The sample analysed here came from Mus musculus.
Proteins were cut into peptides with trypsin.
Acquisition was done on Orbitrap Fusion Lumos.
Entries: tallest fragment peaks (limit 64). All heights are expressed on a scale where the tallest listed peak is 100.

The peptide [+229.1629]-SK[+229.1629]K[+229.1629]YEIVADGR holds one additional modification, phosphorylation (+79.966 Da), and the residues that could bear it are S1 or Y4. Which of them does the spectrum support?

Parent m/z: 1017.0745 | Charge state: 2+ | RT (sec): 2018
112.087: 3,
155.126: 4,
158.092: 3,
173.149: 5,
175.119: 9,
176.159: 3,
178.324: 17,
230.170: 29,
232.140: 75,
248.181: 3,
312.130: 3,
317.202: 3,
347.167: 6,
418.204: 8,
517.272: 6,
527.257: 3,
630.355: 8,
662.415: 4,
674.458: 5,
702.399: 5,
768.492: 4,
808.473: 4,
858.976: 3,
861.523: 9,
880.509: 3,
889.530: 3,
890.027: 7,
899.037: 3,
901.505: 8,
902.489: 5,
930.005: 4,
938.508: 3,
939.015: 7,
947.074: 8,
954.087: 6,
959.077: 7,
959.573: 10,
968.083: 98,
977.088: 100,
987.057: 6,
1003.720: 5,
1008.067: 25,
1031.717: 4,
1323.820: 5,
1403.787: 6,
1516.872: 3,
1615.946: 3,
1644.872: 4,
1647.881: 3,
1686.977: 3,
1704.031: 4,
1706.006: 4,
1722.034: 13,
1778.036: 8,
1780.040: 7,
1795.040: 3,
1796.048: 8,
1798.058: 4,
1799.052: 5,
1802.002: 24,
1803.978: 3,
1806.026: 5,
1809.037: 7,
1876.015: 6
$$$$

The modification resides on Y4; written in full, [+229.1629]-SK[+229.1629]K[+229.1629]Y[+79.9663]EIVADGR. Putting the modification on Y4 matches b2+ at 674.458, y10++ at 858.976 and b3+ at 1031.717; putting it on S1 does not.

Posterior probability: 99%
Ions assigned:
175.119 → y1+
232.140 → y2+
347.167 → y3+
418.204 → y4+
517.272 → y5+
630.355 → y6+
858.976 → y10++
317.202 → b1+
674.458 → b2+
1031.717 → b3+
1403.787 → b5+
702.399 → b5++
1516.872 → b6+
1615.946 → b7+
808.473 → b7++
1686.977 → b8+
1802.002 → b9+
901.505 → b9++
158.092 → y1-NH3+
1003.720 → a3+
968.083 → precursor-H3PO4++
1008.067 → precursor-H2O++
112.087 → imm R-NH3
230.170 → intact tag